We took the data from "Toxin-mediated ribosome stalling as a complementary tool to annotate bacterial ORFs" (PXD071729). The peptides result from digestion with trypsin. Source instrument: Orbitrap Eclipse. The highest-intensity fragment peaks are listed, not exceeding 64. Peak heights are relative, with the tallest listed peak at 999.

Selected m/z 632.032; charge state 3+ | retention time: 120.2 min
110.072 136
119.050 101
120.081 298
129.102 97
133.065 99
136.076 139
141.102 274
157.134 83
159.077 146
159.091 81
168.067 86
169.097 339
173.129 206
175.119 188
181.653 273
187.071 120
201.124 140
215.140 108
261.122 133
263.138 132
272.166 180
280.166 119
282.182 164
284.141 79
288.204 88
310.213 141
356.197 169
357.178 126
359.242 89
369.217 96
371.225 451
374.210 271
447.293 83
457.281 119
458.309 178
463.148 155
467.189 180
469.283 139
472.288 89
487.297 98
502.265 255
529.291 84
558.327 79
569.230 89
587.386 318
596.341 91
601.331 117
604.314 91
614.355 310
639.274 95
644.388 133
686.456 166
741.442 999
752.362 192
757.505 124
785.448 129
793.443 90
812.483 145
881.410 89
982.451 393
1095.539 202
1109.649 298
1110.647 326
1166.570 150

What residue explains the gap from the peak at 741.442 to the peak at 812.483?
For a gap of 71.041, the match is alanine (A), with residue mass 71.037.

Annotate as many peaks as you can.
  159.077 a2
  159.091 W immonium
  175.119 y1
  187.071 b2
  282.182 int. LAP
  288.204 y2
  357.178 b4
  359.242 y3
  369.217 int. PSLA
  371.225 y6++
  458.309 y4
  644.388 y5
  741.442 y6
  785.448 b8
  812.483 y7
  1109.649 y10
  1110.647 y10 13C

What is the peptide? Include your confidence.
1. DALGLTLTPSLAPWVALR, probability 0.99

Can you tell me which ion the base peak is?
The peak at m/z 741.442 is y6: the last 6 residues (PWVALR), charge 1+.